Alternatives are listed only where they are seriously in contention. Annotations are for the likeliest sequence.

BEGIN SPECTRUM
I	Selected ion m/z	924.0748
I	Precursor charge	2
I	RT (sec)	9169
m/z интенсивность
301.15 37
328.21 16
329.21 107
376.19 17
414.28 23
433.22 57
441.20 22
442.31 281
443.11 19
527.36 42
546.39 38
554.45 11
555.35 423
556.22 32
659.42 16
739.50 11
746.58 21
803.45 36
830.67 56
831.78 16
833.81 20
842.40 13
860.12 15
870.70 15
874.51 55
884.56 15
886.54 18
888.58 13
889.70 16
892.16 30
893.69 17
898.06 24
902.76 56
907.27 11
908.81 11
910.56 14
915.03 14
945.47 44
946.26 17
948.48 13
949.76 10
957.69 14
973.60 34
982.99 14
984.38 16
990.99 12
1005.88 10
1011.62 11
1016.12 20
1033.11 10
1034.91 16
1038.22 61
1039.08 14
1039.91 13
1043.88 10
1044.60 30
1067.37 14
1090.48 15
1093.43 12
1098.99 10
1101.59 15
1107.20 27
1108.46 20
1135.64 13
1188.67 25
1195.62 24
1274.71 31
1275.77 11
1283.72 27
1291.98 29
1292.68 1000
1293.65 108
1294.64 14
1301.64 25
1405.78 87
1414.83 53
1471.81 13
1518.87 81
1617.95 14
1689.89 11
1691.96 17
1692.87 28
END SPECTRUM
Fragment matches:
433.22 y_2 +GK[TMT6plex]
546.39 y_3 +I
746.58 y_5 +SI
803.45 y_6 +G
1195.62 y_10
1292.68 y_11 +P
1405.78 y_12 +I
1518.87 y_13 +L
329.21 b_1 +[TMT6plex]-V
442.31 b_2 +L
555.35 b_3 +I
973.60 b_7
1044.60 b_8 +A
1188.67 b_10 +GS
1301.64 b_11 +I
1414.83 b_12 +I
1274.71 y_11-H2O
1283.72 b_11-H2O
301.15 a_1
414.28 a_2
527.36 a_3
443.11 b_2 isotope
556.22 b_3 isotope
1293.65 y_11 isotope
Suggested sequence: [TMT6plex]-VLIPSYAAGSIIGK[TMT6plex]
Conf.: high
Other candidates: none in contention
Chemical formula: C81[13C]8H149N17[15N]2O22
Explained intensity: 71%
Bond coverage: 10 of 13
Measured neutral mass: 1846.135 Da

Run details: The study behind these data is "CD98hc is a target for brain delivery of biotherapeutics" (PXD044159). The biological material was derived from Homo sapiens. Proteolysis: trypsin. How were the spectra acquired? On Orbitrap Fusion, using CID. Fragment masses are of low resolution, good to about 0.5 m/z.